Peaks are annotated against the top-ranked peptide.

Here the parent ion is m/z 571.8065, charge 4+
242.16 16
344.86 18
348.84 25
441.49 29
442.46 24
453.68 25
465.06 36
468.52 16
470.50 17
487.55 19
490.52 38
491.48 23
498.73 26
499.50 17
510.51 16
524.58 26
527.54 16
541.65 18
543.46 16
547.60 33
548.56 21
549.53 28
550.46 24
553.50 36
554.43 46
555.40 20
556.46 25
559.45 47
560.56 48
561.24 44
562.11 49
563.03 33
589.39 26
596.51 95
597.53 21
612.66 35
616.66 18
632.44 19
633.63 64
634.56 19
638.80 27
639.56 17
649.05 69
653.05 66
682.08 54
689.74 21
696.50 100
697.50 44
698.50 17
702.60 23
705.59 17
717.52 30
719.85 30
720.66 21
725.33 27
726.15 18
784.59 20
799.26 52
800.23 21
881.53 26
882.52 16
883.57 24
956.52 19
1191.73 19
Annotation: b2 (242.16), b6^2+ (344.86), y6^2+ (348.84), y8^2+ (441.49), b8^2+ (453.68), y4 (468.52), b9^2+ (510.51), y10^2+ (547.60), b11^2+ (596.51), y17^3+ (616.66), y12^2+ (633.63), y18^3+ (649.05), b12^2+ (653.05), y19^3+ (682.08), y13^2+ (689.74), y6 (696.50), y6 isotope (697.50), b13^2+ (702.60), y20^3+ (719.85), y14^2+ (725.33), y15^2+ (799.26), y8 (881.53), y8 isotope (882.52), b18-H2O^2+ (956.52), b11 (1191.73)
Leading candidate: [Delta:H(2)C(2)]-TNVPHIFAIGDIVGQPMLAHK [more likely than not]

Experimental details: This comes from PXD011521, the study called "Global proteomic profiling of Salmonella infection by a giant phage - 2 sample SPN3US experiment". Cleavage enzyme: trypsin. Recorded on LTQ Orbitrap Velos. Fragment masses are of low resolution, good to about 0.5 m/z.